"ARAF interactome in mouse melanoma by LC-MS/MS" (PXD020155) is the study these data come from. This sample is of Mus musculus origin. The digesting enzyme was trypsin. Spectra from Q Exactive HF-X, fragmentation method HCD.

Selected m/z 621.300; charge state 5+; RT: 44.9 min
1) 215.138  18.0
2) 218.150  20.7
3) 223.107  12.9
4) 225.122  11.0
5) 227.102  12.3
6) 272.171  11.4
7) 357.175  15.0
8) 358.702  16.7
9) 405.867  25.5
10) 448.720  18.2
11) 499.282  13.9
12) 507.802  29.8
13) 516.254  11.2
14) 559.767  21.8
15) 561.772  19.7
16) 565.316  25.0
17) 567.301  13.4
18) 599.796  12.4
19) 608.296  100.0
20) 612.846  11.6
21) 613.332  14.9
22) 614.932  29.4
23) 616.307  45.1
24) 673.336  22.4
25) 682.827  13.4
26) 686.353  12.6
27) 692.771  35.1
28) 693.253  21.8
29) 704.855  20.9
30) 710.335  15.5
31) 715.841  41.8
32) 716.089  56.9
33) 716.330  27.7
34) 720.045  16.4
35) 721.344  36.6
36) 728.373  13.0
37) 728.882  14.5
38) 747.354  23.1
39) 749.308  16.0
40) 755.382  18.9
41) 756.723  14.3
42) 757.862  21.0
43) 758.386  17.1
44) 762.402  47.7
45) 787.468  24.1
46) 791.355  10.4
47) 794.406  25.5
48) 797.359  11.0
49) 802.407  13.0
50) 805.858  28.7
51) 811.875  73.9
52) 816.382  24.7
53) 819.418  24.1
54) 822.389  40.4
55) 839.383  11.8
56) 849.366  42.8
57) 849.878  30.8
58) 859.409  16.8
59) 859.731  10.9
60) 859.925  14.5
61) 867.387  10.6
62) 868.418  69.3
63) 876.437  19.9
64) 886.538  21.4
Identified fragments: y11^2 (608.296) | b15-18^2 (822.389) | y13^2 (721.344) | y11^3 (405.867) | y22^3 (816.382) | y10^2 (559.767) | a2 (215.138) | y6^2 (358.702) | int. DIQ (357.175) | y9^2 (516.254) | b2-18 (225.122)
Matches: {"ELGDIQGHSRPVNEEPEPSEADAAGRWR": "uncertain"}
Neutral mass: 3101.464 Da